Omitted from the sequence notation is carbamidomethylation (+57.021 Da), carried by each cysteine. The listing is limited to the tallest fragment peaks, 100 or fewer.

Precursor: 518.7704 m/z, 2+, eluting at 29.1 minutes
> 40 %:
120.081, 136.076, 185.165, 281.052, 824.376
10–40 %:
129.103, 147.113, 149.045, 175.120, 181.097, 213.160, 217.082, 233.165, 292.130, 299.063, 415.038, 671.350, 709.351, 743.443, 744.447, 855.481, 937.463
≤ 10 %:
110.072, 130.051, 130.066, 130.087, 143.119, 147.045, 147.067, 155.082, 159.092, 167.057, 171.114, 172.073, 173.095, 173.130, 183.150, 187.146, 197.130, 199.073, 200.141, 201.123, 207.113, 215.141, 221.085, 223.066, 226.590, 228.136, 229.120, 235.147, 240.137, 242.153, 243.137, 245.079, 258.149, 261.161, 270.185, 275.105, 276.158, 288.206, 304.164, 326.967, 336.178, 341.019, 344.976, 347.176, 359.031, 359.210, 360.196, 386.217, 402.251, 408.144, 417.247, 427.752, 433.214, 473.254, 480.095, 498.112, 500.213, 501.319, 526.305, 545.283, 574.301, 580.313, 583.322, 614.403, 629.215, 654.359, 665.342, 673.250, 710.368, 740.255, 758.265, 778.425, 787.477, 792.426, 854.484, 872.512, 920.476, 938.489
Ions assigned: 175.12: y1+ +R, 304.16: y2+ +E, 417.25: y3+ +L, 580.31: y4+ +Y, 709.35: y5+ +E, 824.38: y6+ +D, 937.46: y7+ +I, 213.16: b2+ +VI, 185.17: a2+, 408.14: internal DEY, 136.08: imm. Y
Top candidate: VIDEYLER (very high, 99%)
Chemical formula: C46H73N11O16
Theoretical neutral mass: 1035.5237 Da
Precursor error: +2.5 ppm
Intensity explained: 31%
Backbone bonds with an ion: 7 of 7
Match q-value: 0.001
Measured neutral mass: 1035.526 Da
Specificity: one end was not made by the enzyme
Residues the ladder does not order: none

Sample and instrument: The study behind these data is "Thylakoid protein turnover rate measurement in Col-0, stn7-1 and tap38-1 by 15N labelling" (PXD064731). Species sampled: Arabidopsis thaliana. Digestion protease: trypsin. Measured on Orbitrap Exploris 240 (HCD).